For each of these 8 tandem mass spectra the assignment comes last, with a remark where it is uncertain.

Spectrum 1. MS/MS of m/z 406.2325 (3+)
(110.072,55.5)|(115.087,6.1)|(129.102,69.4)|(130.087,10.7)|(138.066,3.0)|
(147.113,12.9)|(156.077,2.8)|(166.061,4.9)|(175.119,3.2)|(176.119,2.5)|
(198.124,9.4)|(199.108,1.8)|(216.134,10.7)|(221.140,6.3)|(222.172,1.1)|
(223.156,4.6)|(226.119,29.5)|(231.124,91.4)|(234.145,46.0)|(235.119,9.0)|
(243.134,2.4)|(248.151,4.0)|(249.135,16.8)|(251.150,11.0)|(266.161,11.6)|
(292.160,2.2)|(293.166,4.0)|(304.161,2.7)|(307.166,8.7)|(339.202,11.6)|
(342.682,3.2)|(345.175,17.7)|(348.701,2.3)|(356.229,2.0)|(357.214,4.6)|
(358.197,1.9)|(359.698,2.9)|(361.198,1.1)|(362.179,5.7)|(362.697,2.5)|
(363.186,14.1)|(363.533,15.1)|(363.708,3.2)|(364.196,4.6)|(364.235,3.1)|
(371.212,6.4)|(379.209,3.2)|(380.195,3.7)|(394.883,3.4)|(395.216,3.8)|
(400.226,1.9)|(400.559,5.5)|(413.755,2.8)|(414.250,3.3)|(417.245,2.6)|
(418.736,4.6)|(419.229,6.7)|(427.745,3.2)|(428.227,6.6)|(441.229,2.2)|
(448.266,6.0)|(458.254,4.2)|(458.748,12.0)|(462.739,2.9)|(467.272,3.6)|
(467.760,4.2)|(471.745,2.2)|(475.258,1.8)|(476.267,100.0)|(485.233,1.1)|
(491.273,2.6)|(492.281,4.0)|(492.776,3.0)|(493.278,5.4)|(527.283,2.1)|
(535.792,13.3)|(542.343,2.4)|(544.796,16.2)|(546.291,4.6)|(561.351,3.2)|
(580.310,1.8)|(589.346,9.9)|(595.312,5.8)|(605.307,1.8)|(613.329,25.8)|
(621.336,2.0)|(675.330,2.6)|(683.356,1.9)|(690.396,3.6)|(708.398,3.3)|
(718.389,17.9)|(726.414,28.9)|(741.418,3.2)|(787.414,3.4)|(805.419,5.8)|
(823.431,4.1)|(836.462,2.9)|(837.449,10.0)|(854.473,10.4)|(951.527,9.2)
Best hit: KHPQLHIESK, 0.99
Formula: C54H89N17O15 | Calculated mass: 1215.6724 Da | Matched intensity: 73% | Residues whose order the peaks leave open: none
Ion assignments: 110.072 = immonium H | 129.102 = y1-H2O | 130.087 = y1-NH3 | 147.113 = y1 | 198.124 = int PQ-CO | 216.134 = y2-H2O | 223.156 = int LH-CO | 226.119 = int PQ | 234.145 = y2 | 235.119 = int HP | 243.134 = int IE | 248.151 = b2-H2O | 249.135 = b2-NH3 | 251.150 = int LH | 266.161 = b2 | 307.166 = y5^2+ | 339.202 = int PQL | 345.175 = y3-H2O | 362.179 = int HIE-H2O | 362.697 = b6-NH3^2+ | 363.186 = y3 | 363.533 = y9^3+ | 363.708 = y6^2+ | 364.235 = int LHI | 371.212 = b6^2+ | 379.209 = int QLH | 380.195 = int HIE | 400.226 = parent-H2O^3+ | 400.559 = parent-NH3^3+ | 418.736 = y7-H2O^2+ | 419.229 = y7-NH3^2+ | 427.745 = y7^2+ | 467.760 = y8-NH3^2+ | 476.267 = y4 | 491.273 = b4 | 492.281 = b8^2+ | 493.278 = int LHIE | 527.283 = b9-NH3^2+ | 535.792 = b9^2+ | 544.796 = y9^2+ | 589.346 = int PQLHI | 613.329 = y5 | 708.398 = y6-H2O | 718.389 = int PQLHIE | 726.414 = y6 | 741.418 = b6 | 836.462 = y7-H2O | 837.449 = y7-NH3 | 854.473 = y7 | 951.527 = y8

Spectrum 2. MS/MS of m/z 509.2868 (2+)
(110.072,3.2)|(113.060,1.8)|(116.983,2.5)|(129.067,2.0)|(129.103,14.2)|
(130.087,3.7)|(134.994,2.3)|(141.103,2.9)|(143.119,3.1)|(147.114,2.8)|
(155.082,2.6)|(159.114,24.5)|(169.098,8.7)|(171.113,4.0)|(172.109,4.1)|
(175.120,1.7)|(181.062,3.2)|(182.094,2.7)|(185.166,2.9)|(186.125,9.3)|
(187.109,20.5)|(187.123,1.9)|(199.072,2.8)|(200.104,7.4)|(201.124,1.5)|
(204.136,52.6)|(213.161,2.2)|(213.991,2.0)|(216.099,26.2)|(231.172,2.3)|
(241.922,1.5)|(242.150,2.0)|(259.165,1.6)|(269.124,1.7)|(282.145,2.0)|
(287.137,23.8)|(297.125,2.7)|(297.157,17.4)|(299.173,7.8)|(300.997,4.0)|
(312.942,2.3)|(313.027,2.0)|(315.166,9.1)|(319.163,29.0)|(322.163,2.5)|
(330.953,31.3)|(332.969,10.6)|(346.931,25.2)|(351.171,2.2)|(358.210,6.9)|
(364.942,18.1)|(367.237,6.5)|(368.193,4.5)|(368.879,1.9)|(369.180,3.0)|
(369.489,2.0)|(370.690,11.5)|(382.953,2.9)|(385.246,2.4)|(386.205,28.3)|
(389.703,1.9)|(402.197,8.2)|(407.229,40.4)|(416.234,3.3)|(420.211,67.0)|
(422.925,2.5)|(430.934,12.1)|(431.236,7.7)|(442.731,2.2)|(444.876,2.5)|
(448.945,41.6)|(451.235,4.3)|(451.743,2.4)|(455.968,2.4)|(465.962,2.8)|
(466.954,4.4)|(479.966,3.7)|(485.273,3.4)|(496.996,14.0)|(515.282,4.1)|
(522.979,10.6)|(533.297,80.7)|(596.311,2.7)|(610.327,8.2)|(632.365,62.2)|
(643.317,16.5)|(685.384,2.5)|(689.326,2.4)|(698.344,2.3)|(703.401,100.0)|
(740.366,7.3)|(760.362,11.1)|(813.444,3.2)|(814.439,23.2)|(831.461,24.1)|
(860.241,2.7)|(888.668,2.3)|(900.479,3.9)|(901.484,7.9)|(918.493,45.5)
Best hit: VSQAVITDGK, 0.99
Formula: C43H76N12O16 | Calculated mass: 1016.5502 Da | Matched intensity: 70% | Protein match: Large ribosomal subunit protein mL65 (MRPS30, Q9NP92) | Organism: Homo sapiens | Residues whose order the peaks leave open: none
Ion assignments: 129.103 = y1-H2O | 130.087 = y1-NH3 | 143.119 = int AV-CO | 147.114 = y1 | 159.114 = a2 | 169.098 = b2-H2O | 171.113 = int AV | 172.109 = int QA-CO | 185.166 = int VI-CO | 186.125 = y2-H2O | 187.109 = b2 | 200.104 = int QA | 204.136 = y2 | 213.161 = int VI | 216.099 = int SQ | 269.124 = int SQA-H2O | 287.137 = int SQA | 297.157 = b3-H2O | 299.173 = int QAV | 315.166 = b3 | 319.163 = y3 | 358.210 = a4 | 368.193 = b4-H2O | 369.180 = b4-NH3 | 385.246 = int AVIT | 386.205 = b4 | 402.197 = y4-H2O | 407.229 = y8-H2O^2+ | 416.234 = y8^2+ | 420.211 = y4 | 451.235 = y9-NH3^2+ | 485.273 = b5 | 515.282 = y5-H2O | 533.297 = y5 | 632.365 = y6 | 703.401 = y7 | 813.444 = y8-H2O | 814.439 = b8 | 831.461 = y8 | 900.479 = y9-H2O | 918.493 = y9

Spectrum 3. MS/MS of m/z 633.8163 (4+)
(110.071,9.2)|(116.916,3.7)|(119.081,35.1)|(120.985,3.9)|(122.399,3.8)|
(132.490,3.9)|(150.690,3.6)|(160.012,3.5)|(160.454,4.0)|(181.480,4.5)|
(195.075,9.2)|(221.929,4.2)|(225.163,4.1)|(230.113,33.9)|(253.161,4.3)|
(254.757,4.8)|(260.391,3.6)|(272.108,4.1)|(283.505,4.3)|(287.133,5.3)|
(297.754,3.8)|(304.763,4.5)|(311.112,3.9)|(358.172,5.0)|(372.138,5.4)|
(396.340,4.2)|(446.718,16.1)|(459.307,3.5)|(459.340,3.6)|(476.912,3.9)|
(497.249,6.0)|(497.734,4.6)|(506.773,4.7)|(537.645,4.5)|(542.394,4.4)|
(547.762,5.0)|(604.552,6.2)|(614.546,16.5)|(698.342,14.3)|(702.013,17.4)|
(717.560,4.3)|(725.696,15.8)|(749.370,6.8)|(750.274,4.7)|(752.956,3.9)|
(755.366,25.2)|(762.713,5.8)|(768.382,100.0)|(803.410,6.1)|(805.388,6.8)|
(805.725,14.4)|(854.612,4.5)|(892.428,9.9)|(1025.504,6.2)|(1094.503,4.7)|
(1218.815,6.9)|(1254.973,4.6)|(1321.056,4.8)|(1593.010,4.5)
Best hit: TQGAAPGREDTGLLATTHGPEEAPR, 0.90
Formula: C105H170N34O39 | Calculated mass: 2531.2364 Da | Matched intensity: 52% | Protein match: Perilipin-4 (PLIN4, Q96Q06) | Organism: Homo sapiens | Residues whose order the peaks leave open: T1-Q2, P6-A15, P20-R25
Ion assignments: 110.071 = immonium H | 230.113 = b2 | 287.133 = b3 | 358.172 = b4 | 446.718 = y8^2+ | 497.249 = y9^2+ | 547.762 = y10^2+ | 698.342 = y6 | 702.013 = y20^3+ | 725.696 = y21^3+ | 749.370 = y22^3+ | 755.366 = y7 | 768.382 = y23^3+ | 892.428 = y8 | 1094.503 = y10

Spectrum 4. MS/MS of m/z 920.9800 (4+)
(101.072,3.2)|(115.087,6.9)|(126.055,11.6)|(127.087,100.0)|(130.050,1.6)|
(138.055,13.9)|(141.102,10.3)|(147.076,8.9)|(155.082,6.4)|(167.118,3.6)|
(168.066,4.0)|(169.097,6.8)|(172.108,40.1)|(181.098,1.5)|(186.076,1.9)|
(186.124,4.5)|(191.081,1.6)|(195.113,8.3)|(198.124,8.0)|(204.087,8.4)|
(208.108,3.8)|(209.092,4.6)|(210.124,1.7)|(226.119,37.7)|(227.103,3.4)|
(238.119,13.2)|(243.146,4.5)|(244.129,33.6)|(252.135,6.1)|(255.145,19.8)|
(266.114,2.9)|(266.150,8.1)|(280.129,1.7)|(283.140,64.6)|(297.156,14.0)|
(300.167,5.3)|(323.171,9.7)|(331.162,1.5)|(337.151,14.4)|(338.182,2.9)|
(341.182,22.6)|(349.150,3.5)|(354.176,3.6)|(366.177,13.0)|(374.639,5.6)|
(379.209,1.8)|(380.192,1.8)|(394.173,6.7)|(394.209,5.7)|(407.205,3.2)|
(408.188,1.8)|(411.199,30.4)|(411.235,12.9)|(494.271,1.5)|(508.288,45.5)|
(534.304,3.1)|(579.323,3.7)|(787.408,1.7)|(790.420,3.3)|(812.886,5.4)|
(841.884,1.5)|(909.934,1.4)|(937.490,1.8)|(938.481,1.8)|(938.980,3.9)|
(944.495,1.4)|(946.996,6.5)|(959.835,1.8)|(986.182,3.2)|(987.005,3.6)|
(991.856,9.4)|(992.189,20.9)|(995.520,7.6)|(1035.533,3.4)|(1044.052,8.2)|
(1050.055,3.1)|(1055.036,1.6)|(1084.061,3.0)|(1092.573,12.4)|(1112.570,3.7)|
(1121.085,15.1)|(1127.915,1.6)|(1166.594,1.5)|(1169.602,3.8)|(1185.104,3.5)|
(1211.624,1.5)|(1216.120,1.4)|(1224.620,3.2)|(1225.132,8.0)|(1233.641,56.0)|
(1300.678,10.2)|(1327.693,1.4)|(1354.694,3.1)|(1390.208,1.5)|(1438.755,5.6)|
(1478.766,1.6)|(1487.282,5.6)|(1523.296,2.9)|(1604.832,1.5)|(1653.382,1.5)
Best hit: NPQQPQAPPAGKPQGPPPPPQGGRPPRPAQGQQPPQ as its M+1 isotope, 0.90
Formula: C161H251N53O47 | Calculated mass: 3678.8880 Da | Matched intensity: 46% | Protein match: Basic salivary proline-rich protein 4 (PRB4, P10163) | Organism: Homo sapiens | Residues whose order the peaks leave open: N1-K12, P19-G22, P25-Q33
Ion assignments: 101.072 = immonium Q | 130.050 = y1-NH3 | 147.076 = y1 | 226.119 = y2-H2O | 227.103 = y2-NH3 | 244.129 = y2 | 252.135 = int GPP | 266.150 = int APP | 283.140 = int PQG | 297.156 = int PQA | 323.171 = y3-H2O | 341.182 = y3 | 354.176 = int PQQ | 380.192 = int PQGP | 394.209 = int PQAP | 411.199 = int GQQP | 411.235 = int GKPQ | 579.323 = int PAGKPQ | 790.420 = y23^3+ | 938.481 = y18-NH3^2+ | 938.980 = y18-NH3^2+ 13C | 946.996 = y18^2+ | 987.005 = y19-NH3^2+ | 995.520 = y19^2+ | 1035.533 = y20-NH3^2+ | 1044.052 = y20^2+ | 1084.061 = b22^2+ | 1092.573 = y21^2+ | 1112.570 = b23^2+ | 1121.085 = y22^2+ | 1185.104 = y23^2+ | 1225.132 = y24-NH3^2+ | 1233.641 = y24^2+ | 1300.678 = y12 | 1478.766 = b15-H2O

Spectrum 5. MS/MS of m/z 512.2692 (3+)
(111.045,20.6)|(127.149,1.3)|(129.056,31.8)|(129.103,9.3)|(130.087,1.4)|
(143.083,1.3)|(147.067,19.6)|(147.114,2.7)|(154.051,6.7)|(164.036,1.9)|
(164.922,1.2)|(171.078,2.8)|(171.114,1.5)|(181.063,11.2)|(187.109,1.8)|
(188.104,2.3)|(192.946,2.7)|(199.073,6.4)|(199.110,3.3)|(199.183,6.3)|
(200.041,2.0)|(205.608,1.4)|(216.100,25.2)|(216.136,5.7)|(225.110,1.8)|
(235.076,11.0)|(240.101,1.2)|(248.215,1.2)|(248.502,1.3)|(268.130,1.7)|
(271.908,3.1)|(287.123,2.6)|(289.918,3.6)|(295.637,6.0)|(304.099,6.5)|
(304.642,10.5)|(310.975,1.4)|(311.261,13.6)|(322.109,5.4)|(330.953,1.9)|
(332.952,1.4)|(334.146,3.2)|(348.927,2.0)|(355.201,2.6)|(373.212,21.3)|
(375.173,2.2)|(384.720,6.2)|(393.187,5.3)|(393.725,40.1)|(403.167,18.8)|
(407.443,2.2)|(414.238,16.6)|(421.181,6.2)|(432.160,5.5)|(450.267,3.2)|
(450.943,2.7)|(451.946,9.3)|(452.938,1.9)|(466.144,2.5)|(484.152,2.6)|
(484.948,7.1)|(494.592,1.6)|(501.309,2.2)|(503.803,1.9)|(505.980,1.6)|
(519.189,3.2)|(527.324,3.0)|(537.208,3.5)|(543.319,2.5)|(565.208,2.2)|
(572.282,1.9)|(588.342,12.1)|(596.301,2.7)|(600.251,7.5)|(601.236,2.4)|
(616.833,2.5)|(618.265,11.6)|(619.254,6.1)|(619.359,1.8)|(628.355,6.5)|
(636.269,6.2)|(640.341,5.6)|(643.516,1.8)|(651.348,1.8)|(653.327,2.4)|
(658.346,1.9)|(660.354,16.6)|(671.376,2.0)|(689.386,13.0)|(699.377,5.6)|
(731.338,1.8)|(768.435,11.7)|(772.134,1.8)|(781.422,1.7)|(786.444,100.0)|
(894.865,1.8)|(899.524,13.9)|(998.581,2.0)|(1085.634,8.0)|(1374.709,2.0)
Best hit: SQSM(ox)SVLPTSKPEK, 0.99
Formula: C64H111N17O24S | Calculated mass: 1533.7709 Da | Matched intensity: 60% | Protein match: Rab11 family-interacting protein 1 (RAB11FIP1, Q6WKZ4) | Organism: Homo sapiens | Residues whose order the peaks leave open: S1-Q2, P12-E13
Ion assignments: 129.103 = y1-H2O | 130.087 = y1-NH3 | 147.114 = y1 | 171.114 = int PT-CO | 187.109 = y3^2+ | 188.104 = a2 | 199.073 = b2-NH3 | 199.110 = int PT | 216.100 = b2 | 216.136 = int SK | 235.076 = int SM(ox) | 304.099 = int SM(ox)S-H2O | 322.109 = int SM(ox)S | 334.146 = int M(ox)SV | 355.201 = y3-H2O | 373.212 = y3 | 384.720 = y7-H2O^2+ | 393.725 = y7^2+ | 414.238 = int PTSK | 421.181 = int SM(ox)SV | 432.160 = b4-H2O | 450.267 = y8^2+ | 501.309 = y4 | 519.189 = b5-H2O | 537.208 = b5 | 543.319 = y10^2+ | 588.342 = y5 | 616.833 = y11^2+ | 618.265 = b6-H2O | 619.254 = b6-NH3 | 628.355 = y12-CH4SO^2+ | 636.269 = b6 | 651.348 = y12-H2O^2+ | 660.354 = y12^2+ | 671.376 = y6-H2O | 689.386 = y6 | 731.338 = b7-H2O | 768.435 = y7-H2O | 786.444 = y7 | 899.524 = y8 | 1085.634 = y10

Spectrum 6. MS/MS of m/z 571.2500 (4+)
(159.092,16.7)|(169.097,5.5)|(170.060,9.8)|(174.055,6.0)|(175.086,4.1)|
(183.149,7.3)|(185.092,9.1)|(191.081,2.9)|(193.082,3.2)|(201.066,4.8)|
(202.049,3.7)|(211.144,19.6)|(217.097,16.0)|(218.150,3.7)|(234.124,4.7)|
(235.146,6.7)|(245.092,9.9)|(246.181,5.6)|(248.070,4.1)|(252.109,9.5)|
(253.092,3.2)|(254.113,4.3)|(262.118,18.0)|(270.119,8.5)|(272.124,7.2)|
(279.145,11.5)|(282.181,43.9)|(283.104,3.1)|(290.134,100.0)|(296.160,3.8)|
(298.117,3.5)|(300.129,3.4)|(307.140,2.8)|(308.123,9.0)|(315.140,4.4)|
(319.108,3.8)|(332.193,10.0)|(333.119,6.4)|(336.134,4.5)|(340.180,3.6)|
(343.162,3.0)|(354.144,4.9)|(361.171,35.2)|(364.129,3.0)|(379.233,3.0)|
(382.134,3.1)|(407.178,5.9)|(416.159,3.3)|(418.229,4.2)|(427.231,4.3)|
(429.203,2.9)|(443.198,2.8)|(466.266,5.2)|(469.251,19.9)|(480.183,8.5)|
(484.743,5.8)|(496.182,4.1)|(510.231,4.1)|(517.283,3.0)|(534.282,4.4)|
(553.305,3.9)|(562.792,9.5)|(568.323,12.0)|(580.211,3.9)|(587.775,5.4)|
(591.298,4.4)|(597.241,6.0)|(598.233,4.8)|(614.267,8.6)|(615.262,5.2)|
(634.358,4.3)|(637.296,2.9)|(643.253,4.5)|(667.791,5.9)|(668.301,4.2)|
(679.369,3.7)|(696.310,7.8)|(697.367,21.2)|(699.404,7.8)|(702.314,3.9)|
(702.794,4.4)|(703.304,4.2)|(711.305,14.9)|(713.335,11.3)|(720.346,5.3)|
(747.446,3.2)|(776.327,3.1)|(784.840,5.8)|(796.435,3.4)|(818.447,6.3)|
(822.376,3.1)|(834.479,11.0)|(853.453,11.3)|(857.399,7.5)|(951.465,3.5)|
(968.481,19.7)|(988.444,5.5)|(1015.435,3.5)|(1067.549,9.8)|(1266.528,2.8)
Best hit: WQQGNVFSC(cam)SVMHEALHNH as its M+1 isotope, 0.80; or WQQGN(deam)VFSC(cam)SVMHEALHNH, 0.10
Ion assignments (top candidate): 159.092 = immonium W | 252.109 = y2-H2O | 253.092 = y2-NH3 | 270.119 = y2 | 298.117 = b2-NH3 | 407.178 = y3 | 429.203 = y7^2+ | 443.198 = b3 | 587.775 = y10^2+ | 591.298 = y5 | 597.241 = b5-NH3 | 614.267 = b5 | 667.791 = y11^2+ | 696.310 = b6-NH3 | 702.794 = y12-NH3^2+ | 711.305 = y12^2+ | 713.335 = b6 | 720.346 = y6 | 776.327 = y13-NH3^2+ | 784.840 = y13^2+ | 857.399 = y7 | 988.444 = y8

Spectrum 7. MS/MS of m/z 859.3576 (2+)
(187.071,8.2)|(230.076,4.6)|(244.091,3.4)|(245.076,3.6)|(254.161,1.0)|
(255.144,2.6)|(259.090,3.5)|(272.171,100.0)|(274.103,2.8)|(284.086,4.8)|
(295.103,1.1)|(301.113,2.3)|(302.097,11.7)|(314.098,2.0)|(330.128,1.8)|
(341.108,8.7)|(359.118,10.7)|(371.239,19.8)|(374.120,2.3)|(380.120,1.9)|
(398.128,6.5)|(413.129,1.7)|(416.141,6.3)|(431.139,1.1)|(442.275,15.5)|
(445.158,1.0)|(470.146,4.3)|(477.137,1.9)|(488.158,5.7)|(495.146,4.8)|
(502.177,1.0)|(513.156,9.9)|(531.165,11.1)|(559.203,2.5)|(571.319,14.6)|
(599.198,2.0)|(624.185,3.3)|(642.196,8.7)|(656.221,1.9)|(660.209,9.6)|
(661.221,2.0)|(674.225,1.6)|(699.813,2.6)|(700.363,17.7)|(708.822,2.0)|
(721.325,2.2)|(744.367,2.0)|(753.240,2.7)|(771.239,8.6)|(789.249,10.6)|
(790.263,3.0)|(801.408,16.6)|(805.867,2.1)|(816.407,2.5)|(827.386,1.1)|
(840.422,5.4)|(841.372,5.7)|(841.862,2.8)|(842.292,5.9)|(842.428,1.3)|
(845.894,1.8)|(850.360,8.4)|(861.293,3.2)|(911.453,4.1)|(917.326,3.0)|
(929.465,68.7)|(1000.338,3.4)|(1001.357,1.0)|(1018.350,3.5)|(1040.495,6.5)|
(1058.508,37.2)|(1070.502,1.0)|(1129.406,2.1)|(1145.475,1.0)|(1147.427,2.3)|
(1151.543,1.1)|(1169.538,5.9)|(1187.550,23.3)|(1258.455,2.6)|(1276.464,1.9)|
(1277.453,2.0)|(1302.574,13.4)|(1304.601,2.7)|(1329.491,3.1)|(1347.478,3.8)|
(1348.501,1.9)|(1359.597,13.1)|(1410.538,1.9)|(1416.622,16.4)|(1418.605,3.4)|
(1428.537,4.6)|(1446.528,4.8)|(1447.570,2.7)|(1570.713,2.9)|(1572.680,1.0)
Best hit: DGEGGDEEAGTEEAVPR, 0.99
Formula: C67H104N20O33 | Calculated mass: 1716.7075 Da | Matched intensity: 82% | Protein match: Cdc42 effector protein 4 (CDC42EP4, Q9H3Q1) | Organism: Homo sapiens | Residues whose order the peaks leave open: D1-E3, A9-G10, P16-R17
Ion assignments: 187.071 = int GE | 230.076 = int GGD | 244.091 = int GEG | 245.076 = int DE | 254.161 = y2-H2O | 255.144 = y2-NH3 | 259.090 = int EE | 272.171 = y2 | 274.103 = a3 | 284.086 = b3-H2O | 301.113 = int GEGG | 302.097 = b3 | 330.128 = int EEA | 341.108 = b4-H2O | 359.118 = b4 | 371.239 = y3 | 374.120 = int DEE | 398.128 = b5-H2O | 416.141 = b5 | 431.139 = int GDEE | 442.275 = y4 | 445.158 = int DEEA | 513.156 = b6-H2O | 531.165 = b6 | 571.319 = y5 | 642.196 = b7-H2O | 660.209 = b7 | 699.813 = y14-H2O^2+ | 700.363 = y6 | 771.239 = b8-H2O | 789.249 = b8 | 801.408 = y7 | 840.422 = y8-H2O | 850.360 = parent-H2O^2+ | 911.453 = y9-H2O | 929.465 = y9 | 1000.338 = b11-H2O | 1018.350 = b11 | 1040.495 = y10-H2O | 1058.508 = y10 | 1169.538 = y11-H2O | 1187.550 = y11 | 1302.574 = y12 | 1347.478 = b14 | 1359.597 = y13 | 1416.622 = y14 | 1428.537 = b15-H2O

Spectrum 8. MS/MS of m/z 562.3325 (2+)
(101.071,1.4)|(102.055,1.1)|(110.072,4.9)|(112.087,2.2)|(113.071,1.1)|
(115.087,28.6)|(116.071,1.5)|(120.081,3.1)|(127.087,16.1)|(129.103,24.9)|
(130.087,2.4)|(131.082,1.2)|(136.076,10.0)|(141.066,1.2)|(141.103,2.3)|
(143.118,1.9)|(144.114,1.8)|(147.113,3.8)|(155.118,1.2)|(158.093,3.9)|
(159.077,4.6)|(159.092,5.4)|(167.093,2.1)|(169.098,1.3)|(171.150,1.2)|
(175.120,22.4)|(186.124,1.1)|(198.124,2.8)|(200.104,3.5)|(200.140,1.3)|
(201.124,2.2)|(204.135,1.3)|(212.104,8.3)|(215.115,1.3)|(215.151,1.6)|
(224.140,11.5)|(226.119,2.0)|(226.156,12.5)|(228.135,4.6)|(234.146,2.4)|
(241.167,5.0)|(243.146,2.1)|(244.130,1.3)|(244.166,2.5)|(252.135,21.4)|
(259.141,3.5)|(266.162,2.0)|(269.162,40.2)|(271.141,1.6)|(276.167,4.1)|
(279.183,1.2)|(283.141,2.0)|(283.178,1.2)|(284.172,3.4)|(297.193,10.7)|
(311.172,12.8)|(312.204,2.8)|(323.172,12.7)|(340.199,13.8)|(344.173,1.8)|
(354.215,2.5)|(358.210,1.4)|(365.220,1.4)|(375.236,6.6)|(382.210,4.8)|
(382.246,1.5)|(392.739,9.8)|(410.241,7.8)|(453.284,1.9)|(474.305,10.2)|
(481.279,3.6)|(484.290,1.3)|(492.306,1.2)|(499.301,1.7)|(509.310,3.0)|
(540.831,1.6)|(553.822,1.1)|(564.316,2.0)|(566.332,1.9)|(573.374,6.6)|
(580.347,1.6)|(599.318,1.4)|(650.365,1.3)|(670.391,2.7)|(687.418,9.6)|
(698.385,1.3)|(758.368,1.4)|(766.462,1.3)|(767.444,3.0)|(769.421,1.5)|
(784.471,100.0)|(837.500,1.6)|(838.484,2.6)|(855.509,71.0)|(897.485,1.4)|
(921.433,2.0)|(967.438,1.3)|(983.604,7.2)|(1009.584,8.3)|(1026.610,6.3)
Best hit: (carb)-PKAPNVVVTR, 0.99
Formula: C49H86N16O14 | Calculated mass: 1122.6509 Da | Matched intensity: 66% | Protein match: Rho GDP-dissociation inhibitor 2 (ARHGDIB, P52566) | Organism: Homo sapiens | Residues whose order the peaks leave open: none
Ion assignments: 112.087 = immonium R-NH3 | 113.071 = a1 | 141.066 = b1 | 141.103 = int AP-CO | 158.093 = y1-NH3 | 169.098 = int AP | 175.120 = y1 | 200.140 = int KA | 201.124 = int VT | 212.104 = int PN | 241.167 = a2 | 252.135 = b2-NH3 | 259.141 = y2-NH3 | 269.162 = b2 | 276.167 = y2 | 283.141 = int APN | 297.193 = int KAP | 311.172 = int PNV | 312.204 = a3 | 323.172 = b3-NH3 | 340.199 = b3 | 358.210 = y3-NH3 | 375.236 = y3 | 382.210 = int APNV | 392.739 = y7^2+ | 410.241 = int PNVV | 474.305 = y4 | 492.306 = y9^2+ | 509.310 = int PNVVV | 553.822 = parent-NH3^2+ | 573.374 = y5 | 650.365 = b6 | 670.391 = y6-NH3 | 687.418 = y6 | 766.462 = y7-H2O | 767.444 = y7-NH3 | 784.471 = y7 | 837.500 = y8-H2O | 838.484 = y8-NH3 | 855.509 = y8 | 983.604 = y9

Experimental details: The sample was obtained from Homo sapiens. Fragmentation technique: HCD.